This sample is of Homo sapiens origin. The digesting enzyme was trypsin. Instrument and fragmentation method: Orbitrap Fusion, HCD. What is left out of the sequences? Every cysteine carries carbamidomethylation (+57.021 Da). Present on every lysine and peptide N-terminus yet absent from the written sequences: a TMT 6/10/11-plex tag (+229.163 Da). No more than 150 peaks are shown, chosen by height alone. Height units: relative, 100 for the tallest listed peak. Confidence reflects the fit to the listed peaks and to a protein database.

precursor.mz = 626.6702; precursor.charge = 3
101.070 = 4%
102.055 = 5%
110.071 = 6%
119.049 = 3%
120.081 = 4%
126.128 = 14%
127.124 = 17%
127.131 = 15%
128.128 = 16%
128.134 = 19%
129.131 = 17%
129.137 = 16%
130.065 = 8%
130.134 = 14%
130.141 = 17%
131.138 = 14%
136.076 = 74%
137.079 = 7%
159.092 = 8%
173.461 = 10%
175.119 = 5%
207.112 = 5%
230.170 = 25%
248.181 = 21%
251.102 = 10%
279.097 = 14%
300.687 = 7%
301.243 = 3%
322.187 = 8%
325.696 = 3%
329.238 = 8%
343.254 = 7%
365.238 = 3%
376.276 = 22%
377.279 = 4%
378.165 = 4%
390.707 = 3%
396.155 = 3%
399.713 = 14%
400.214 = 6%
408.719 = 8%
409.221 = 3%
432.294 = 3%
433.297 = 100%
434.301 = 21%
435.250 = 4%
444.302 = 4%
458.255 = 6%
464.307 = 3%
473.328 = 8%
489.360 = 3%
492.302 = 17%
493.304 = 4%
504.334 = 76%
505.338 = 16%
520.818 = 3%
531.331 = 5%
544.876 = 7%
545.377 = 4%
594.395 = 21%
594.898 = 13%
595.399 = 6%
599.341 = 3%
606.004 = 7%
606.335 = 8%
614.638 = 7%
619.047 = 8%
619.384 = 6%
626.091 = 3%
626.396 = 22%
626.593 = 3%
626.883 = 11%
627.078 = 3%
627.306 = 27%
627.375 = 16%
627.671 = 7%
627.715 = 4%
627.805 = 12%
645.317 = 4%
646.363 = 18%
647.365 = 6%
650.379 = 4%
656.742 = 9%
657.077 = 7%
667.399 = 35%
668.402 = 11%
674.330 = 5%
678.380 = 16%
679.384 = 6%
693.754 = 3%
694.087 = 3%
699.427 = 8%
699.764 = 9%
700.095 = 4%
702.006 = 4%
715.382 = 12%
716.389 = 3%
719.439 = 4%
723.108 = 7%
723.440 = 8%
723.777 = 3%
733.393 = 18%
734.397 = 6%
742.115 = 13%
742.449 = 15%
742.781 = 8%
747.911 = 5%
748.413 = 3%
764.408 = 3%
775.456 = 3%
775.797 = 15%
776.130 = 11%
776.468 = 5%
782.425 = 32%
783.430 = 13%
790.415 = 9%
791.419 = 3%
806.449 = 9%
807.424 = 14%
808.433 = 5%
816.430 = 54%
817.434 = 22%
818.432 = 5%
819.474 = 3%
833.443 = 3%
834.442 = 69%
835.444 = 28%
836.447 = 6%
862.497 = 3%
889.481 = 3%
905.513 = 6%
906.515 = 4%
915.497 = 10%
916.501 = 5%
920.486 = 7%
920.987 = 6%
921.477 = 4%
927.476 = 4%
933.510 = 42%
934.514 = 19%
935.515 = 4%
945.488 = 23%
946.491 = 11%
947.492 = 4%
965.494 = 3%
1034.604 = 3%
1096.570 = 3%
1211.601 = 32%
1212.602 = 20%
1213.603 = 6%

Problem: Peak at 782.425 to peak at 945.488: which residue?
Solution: Gap 163.063: tyrosine (Y), residue mass 163.063.

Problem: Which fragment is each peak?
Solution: y1 +K 376.276; y2 +G 433.297; y3 +A 504.334; y4 +Y 667.399; y5 +D 782.425; y6 +Y 945.488; y10(2+) 674.330; b1 +L 343.254; b2 +T 444.302; b3 +S 531.331; b4 +D 646.363; b5 +S 733.393; b6 +T 834.442; b7 +V 933.510; b8 +Y 1096.570; b9 +D 1211.601; y5-H2O 764.408; y6-H2O 927.476; b5-H2O 715.382; b6-H2O 816.430; b7-H2O 915.497; a6 806.449; a7 905.513; int. YD-CO 251.102; int. YD 279.097; int. VYD 378.165; immonium Y 136.076; cleaved tag 230.170; tag reporter 126.128; tag reporter 127.124; tag reporter 127.131; tag reporter 128.128; tag reporter 128.134; tag reporter 129.131; tag reporter 129.137; tag reporter 130.134; tag reporter 130.141; tag reporter 131.138; immonium Y iso1 137.079; y1 iso1 377.279; y2 iso1 434.301; y3 iso1 505.338; b4 iso1 647.365; y4 iso1 668.402; b5-H2O iso1 716.389; b5 iso1 734.397; y5 iso1 783.430; b6-H2O iso1 817.434; b6-H2O iso2 818.432; b6 iso1 835.444; b6 iso2 836.447; a7 iso1 906.515; b7-H2O iso1 916.501; b7 iso1 934.514; b7 iso2 935.515; y6 iso1 946.491; y6 iso2 947.492; b9 iso1 1212.602; b9 iso2 1213.603

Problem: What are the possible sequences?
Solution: LTSDSTVYDYAGK [99%]

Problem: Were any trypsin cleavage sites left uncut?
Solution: Missed sites: 0.

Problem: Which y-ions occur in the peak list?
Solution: y1, y2, y3, y4, y5, y6 and y10.